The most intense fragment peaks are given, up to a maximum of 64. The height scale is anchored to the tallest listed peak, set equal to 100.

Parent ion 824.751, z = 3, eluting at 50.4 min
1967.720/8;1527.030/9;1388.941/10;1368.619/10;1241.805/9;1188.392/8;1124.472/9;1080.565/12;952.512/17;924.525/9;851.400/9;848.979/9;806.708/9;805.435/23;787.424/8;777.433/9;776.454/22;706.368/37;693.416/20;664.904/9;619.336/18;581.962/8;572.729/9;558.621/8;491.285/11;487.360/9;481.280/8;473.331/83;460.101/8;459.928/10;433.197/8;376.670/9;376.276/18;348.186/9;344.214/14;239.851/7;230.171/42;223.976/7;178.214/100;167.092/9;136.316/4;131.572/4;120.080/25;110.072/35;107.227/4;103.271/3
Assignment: (tmt)-NFQSVFQTQEGHM(ox)GYPK(tmt)
Match probability: 99%
Modifications: a TMT 6/10/11-plex tag on the N-terminus, oxidation on M13 and a TMT 6/10/11-plex tag on K17; Molecular formula: C105[13C]8H168N26[15N]2O32S; Calculated mass: 2471.2309 Da; Protein: Protein phosphatase 1 regulatory subunit 3A (Ppp1r3a, Q99MR9); Location: 518-534; Measured neutral mass: 2471.231 Da
Ions assigned:
| m/z | ion |
|---|---|
| 473.33 | y(2) |
| 230.17 | whole tag |
| 706.37 | b(4) |
| 110.07 | imm H |
| 120.08 | imm F |
| 805.44 | b(5) |
| 776.45 | y(5)-CH4SO |
| 693.42 | y(4) |
| 376.28 | y(1) |
| 619.34 | b(3) |
| 952.51 | b(6) |
| 344.21 | b(1) |
| 1080.57 | b(7) |
| 491.29 | b(2) |
| 787.42 | b(5)-H2O |

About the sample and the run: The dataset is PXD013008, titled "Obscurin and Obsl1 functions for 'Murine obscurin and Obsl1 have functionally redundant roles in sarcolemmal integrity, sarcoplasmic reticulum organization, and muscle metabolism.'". The sample was sourced from Mus musculus. Recorded for this sample: run type: fraction series; material: tibialis anterior muscle. Protein cleavage by trypsin. Mass spectrometer LTQ Orbitrap Elite, fragmentation HCD.